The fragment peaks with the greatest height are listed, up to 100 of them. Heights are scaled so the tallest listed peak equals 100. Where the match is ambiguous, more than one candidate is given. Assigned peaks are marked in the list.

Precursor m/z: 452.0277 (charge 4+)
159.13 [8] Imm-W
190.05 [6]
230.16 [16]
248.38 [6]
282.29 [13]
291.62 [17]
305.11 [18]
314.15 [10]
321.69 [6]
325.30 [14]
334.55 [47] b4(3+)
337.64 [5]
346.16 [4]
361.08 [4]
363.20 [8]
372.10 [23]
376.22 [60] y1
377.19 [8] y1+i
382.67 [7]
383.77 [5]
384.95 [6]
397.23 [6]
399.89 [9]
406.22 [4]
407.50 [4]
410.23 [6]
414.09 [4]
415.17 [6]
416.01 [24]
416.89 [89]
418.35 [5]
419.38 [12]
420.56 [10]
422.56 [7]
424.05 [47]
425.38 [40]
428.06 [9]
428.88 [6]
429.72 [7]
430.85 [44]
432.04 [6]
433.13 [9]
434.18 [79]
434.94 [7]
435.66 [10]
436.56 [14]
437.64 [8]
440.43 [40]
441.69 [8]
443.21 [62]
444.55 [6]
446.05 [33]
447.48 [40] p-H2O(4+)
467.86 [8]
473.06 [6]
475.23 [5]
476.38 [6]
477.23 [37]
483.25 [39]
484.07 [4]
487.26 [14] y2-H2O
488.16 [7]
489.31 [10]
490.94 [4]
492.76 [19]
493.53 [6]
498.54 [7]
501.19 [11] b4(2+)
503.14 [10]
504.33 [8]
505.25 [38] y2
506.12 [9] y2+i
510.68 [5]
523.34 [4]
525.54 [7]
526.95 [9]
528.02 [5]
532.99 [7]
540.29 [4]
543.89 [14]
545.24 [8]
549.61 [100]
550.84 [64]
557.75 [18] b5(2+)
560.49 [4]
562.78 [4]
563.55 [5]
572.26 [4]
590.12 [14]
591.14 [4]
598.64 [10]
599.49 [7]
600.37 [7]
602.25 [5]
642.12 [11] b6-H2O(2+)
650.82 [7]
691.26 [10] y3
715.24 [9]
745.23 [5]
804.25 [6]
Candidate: (tmt)-RK(tmt)EELWEK(tmt) (95%)
Modified residues: a TMT 6/10/11-plex tag on the N-terminus, a TMT 6/10/11-plex tag on K2 and a TMT 6/10/11-plex tag on K8; Monoisotopic mass: 1804.0816 Da; Precursor error: +0.1 ppm; Cleavages seen: 4 of 7; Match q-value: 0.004; Stretches of unproven order: R1-E4

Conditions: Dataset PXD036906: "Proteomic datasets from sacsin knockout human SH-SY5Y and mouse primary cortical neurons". The sample derives from Mus musculus. Digestion: trypsin. Fragmentation | CID. Expect fragment mass errors of up to 0.5 m/z.